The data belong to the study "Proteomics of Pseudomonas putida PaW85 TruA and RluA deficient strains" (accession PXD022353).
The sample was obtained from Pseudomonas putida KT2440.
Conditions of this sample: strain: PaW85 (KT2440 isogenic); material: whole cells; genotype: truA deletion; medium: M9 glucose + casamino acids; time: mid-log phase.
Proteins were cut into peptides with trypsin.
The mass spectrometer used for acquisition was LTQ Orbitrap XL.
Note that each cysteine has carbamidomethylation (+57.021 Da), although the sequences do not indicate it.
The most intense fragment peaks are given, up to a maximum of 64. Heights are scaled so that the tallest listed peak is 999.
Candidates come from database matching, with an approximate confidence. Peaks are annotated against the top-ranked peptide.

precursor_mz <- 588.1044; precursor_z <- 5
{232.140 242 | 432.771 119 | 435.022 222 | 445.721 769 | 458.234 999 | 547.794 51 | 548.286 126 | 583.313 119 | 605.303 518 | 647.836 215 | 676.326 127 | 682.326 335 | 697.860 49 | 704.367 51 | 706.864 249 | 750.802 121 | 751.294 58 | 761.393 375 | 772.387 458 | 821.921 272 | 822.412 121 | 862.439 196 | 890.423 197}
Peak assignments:
  232.140 y2
  458.234 y4
  605.303 y5
  704.367 y6
  761.393 y7
  862.439 y8
  706.864 y13++
  772.387 y14++
  821.921 y15++
  548.286 y15+++
  682.326 y19+++
  547.794 b10++
  583.313 b11++
  647.836 b12++
  697.860 y13-H2O++
Rank 1: IKHTLEGLSDAEVMDKLGHTGVFPEGR, probable
Mods: none
Elemental formula: C128H206N36O41S
Explained intensity: 71%
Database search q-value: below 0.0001
Protein match: Endolytic murein transglycosylase (yceG, Q88LL2)
Position in protein: 144-170
Species: Pseudomonas putida
Precursor neutral mass: 2935.486 Da
Residues whose order the peaks leave open: I1-L8, S9-D10, D15-H19, P24-E25, G26-R27